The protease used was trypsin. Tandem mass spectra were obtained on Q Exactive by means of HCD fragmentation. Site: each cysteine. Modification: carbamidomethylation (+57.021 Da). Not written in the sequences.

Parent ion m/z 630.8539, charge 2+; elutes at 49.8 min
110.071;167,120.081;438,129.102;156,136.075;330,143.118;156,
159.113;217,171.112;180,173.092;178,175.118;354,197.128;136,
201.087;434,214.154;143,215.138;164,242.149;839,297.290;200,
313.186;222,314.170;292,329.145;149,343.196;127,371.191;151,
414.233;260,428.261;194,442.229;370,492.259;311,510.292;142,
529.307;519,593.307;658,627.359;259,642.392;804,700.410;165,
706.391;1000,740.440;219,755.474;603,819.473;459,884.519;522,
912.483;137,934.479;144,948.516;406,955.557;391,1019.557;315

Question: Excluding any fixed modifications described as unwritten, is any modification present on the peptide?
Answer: Yes, the following: oxidation on M10.

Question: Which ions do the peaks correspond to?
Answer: 706.391 [y6]; 242.149 [b3]; 642.392 [y6-CH4SO]; 593.307 [y5]; 755.474 [y7-CH4SO]; 884.519 [y8-CH4SO]; 529.307 [y5-CH4SO]; 819.473 [y7]; 948.516 [y8]; 955.557 [y9-CH4SO]; 442.229 [b5]; 175.118 [y1]; 1019.557 [y9]; 492.259 [y4]; 314.170 [IAE internal]; 414.233 [a5]; 313.186 [b4]; 428.261 [y4-CH4SO]; 371.191 [GIAE internal]; 214.154 [a3]

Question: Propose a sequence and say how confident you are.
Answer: AGIAEILTAM[Oxidation]VR
How sure: confident

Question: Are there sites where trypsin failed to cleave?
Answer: The peptide contains none.

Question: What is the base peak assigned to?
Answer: m/z 706.391 is assigned as y6, that is, the last 6 residues (LTAMVR), charge 1+.

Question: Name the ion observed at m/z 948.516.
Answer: m/z 948.516, ion y8, the last 8 residues (EILTAMVR), charge 1+.